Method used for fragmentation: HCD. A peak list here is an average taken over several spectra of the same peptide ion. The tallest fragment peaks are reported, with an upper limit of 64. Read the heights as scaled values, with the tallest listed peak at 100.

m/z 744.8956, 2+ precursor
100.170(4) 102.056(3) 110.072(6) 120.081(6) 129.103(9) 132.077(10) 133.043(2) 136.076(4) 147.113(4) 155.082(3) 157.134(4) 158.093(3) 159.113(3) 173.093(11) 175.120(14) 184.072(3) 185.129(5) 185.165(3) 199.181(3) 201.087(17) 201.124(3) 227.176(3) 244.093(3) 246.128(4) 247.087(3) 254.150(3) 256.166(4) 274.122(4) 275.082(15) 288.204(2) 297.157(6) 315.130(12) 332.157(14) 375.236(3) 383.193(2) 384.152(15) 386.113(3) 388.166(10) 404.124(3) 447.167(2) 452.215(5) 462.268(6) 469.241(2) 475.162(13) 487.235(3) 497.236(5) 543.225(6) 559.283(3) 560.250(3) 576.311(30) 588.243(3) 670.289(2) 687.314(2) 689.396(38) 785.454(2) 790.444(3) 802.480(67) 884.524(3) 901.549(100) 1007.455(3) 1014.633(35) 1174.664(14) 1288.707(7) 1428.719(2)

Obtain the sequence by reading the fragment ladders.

The precursor sits at m/z 744.8956 with charge 2+, so the neutral mass is 1487.777 Da.

y ladder, read from the C-terminal end, beginning with water plus a proton (19.018):
y1 175.120: +156.102 = R
y2 288.204: +113.084 = L/I
y3 375.236: +87.032 = S
y4 462.268: +87.032 = S
y5 576.311: +114.043 = N
y6 689.396: +113.085 = L/I
y7 802.480: +113.084 = L/I
y8 901.549: +99.069 = V
y9 1014.633: +113.084 = L/I
y(n) 1174.664: +160.031 = possibly C + G (order not shown)
y(n) 1288.707: +114.043 = N
Going from the last y ion to the whole peptide (MH+): 200.08 = possibly A + E, or C + P (order not shown)

Series: b; read from: N-terminus; start: a proton (1.007):
b2 201.087: +200.080 = possibly A + E, or C + P (order not shown)
b3 315.130: +114.043 = N
b(n) 475.162: +160.032 = possibly C + G (order not shown)
b(n) 588.243: +113.081 = L/I
b(n) 687.314: +99.071 = V

So far the sequence reads (200.080 Da)N(160.032 Da)LVLLNSSLR, with masses in place of the unread parts. Read L as L or I.

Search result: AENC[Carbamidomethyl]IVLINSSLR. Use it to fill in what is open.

- AE: calculated 200.080, observed 200.080
- C[Carbamidomethyl]: calculated 160.031, observed 160.032
Whole peptide: calculated 1487.777 Da, measured 1487.777.

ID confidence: high
Explained peaks:
102.056: imm(E)
133.043: imm(C(cam))
158.093: y1-NH3
173.093: a2
175.120: y1
199.181: LI-CO internal
201.087: b2
201.124: SL internal
227.176: LI internal
244.093: EN internal
246.128: C[Carbamidomethyl]I-CO internal
247.087: NC[Carbamidomethyl]-CO internal
274.122: C[Carbamidomethyl]I internal
275.082: NC[Carbamidomethyl] internal
288.204: y2
315.130: b3
375.236: y3
386.113: ENC[Carbamidomethyl]-H2O internal
388.166: NC[Carbamidomethyl]I internal
404.124: ENC[Carbamidomethyl] internal
447.167: a4
462.268: y4
475.162: b4
487.235: NC[Carbamidomethyl]IV internal
559.283: y5-NH3
560.250: a5
576.311: y5
588.243: b5
670.289: b6-NH3
687.314: b6
689.396: y6
785.454: y7-NH3
802.480: y7
884.524: y8-NH3
901.549: y8
1014.633: y9
1174.664: y10
1288.707: y11